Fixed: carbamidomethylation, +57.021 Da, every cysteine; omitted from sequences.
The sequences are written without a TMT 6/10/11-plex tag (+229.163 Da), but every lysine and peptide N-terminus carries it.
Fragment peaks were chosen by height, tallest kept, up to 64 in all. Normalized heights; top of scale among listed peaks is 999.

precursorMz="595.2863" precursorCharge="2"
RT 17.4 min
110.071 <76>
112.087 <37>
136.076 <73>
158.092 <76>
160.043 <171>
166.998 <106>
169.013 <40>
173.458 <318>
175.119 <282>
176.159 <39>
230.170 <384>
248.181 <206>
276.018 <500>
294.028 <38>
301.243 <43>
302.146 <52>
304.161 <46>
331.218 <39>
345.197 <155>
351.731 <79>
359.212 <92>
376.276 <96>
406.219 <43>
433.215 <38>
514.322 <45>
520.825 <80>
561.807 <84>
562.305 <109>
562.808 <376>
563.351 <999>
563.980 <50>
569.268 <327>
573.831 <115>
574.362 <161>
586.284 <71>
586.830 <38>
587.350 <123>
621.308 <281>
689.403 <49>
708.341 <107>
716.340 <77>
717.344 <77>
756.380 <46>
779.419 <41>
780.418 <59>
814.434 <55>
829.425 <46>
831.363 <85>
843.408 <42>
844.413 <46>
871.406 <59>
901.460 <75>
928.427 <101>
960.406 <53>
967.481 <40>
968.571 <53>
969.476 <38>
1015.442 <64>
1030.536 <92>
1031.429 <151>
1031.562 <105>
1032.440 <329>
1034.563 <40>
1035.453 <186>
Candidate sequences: {"EFN(deam)SYGSR": "98%"}
Mods: deamidation on N3 | Intensity explained: 26% | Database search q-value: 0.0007 | Protein: Cytoplasmic aconitate hydratase (ACO1, P21399) | Location: 705-712 | Taxon: Homo sapiens | Order not shown by the fragments: F2-N3
Marked peaks: 112.087 (R-NH3 immonium), 136.076 (Y immonium), 158.092 (y1-NH3), 175.119 (y1), 230.170 (tag ion), 302.146 (y3-NH3), 331.218 (a1), 359.212 (b1), 569.268 (y5), 586.284 (parent-H2O 2+), 621.308 (b3), 708.341 (b4), 831.363 (y7), 843.408 (a5), 871.406 (b5), 928.427 (b6)

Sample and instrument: The specimen is from Homo sapiens. Sample details: material: sperm from semen; clinical group: normal. Proteolysis was carried out with trypsin. MS instrument: Orbitrap Fusion | fragmentation: HCD.